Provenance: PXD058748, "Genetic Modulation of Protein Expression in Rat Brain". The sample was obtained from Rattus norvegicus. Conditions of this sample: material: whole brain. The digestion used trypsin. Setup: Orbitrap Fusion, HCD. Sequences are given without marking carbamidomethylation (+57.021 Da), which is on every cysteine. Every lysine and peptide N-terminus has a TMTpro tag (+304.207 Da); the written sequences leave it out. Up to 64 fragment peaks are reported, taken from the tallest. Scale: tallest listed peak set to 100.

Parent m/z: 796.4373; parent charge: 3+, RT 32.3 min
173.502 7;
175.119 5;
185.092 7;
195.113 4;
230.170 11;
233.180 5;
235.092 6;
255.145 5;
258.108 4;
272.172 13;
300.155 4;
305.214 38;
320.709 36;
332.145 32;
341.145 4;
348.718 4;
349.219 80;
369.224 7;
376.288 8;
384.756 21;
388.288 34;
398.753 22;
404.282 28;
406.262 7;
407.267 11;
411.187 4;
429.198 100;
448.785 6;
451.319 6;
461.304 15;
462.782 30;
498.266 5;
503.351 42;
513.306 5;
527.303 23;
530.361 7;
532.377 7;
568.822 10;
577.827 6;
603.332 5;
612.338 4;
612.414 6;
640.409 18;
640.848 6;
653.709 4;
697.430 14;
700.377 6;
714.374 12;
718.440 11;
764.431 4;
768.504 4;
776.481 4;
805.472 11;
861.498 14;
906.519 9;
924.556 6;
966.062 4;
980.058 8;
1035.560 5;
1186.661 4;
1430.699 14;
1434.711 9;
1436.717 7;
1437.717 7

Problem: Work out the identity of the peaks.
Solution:
235.092,y(2) +SE
332.145,y(3) +P
429.198,y(4) +P
861.498,y(5) +K
404.282,b(1) +V
503.351,b(2) +V
640.409,b(3) +H
320.709,b(3)^2+
697.430,b(4) +G
349.219,b(4)^2+
398.753,b(5)^2+ +V
924.556,b(6) +Q
462.782,b(6)^2+
527.303,b(7)^2+ +E
577.827,b(8)^2+ +T
714.374,b(11)^2+ +SGE
980.058,b(13)^2+ +VK
411.187,y(4)-H2O
568.822,b(8)-H2O^2+
612.338,b(9)-H2O^2+
640.848,b(10)-H2O^2+
376.288,a(1)
612.414,a(3)
185.092,internal PS
195.113,internal PP
258.108,internal QE
530.361,internal KP
532.377,internal VK
718.440,internal GEVK
305.214,tag ion

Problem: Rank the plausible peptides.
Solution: {"VVHGVQETSGEVKPPSE": 0.99}

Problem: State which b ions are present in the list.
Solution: b1, b2, b3, b4, b5, b6, b7, b8, b11 and b13.